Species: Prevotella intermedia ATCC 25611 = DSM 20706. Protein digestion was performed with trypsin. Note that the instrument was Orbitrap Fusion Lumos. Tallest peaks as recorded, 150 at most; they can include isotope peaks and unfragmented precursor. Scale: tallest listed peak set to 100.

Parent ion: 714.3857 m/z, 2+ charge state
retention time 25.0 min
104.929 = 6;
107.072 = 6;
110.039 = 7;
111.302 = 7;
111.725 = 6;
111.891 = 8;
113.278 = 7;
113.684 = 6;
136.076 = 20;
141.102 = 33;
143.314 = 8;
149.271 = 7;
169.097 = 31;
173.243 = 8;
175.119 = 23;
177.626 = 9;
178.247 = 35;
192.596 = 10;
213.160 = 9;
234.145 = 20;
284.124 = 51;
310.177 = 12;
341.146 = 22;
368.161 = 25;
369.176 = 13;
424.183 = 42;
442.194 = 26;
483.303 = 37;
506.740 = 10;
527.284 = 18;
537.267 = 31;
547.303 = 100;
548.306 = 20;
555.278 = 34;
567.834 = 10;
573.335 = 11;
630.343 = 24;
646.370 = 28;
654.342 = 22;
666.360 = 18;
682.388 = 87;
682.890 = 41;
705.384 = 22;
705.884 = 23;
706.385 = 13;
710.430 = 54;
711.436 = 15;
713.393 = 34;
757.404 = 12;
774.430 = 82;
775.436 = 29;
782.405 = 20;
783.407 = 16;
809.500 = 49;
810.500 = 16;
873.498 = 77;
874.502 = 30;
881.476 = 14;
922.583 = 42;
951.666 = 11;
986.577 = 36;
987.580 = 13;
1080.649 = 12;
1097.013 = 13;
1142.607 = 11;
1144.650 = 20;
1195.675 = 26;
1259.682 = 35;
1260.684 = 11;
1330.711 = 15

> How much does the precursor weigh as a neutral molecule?
It comes to 1426.757 Da, via (m/z − 1.00728) × 2.

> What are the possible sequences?
1) PADGTLVQVPM[Oxidation]KR | 95%

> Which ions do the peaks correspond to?
a2	141.10
b2	169.10
y1	175.12
internal LV	213.16
b3	284.12
b4	341.15
b5-H2O	424.18
b5	442.19
y4-CH4SO	483.30
a6	527.28
b6-H2O	537.27
y4	547.30
y4 iso1	548.31
b6	555.28
y11++	630.34
y5	646.37
b7	654.34
prec-CH4SO++	682.39
prec-CH4SO++ iso1	682.89
prec-H2O++	705.38
prec-H2O++ iso1	705.88
prec-H2O++ iso2	706.39
y6-CH4SO	710.43
y6-CH4SO iso1	711.44
y6-NH3	757.40
y6	774.43
y6 iso1	775.44
b8	782.41
b8 iso1	783.41
y7-CH4SO	809.50
y7-CH4SO iso1	810.50
y7	873.50
y7 iso1	874.50
b9	881.48
y8-CH4SO	922.58
y8	986.58
y8 iso1	987.58
y10-CH4SO	1080.65
y10	1144.65
y11-CH4SO	1195.68
y11	1259.68
y11 iso1	1260.68
y12	1330.71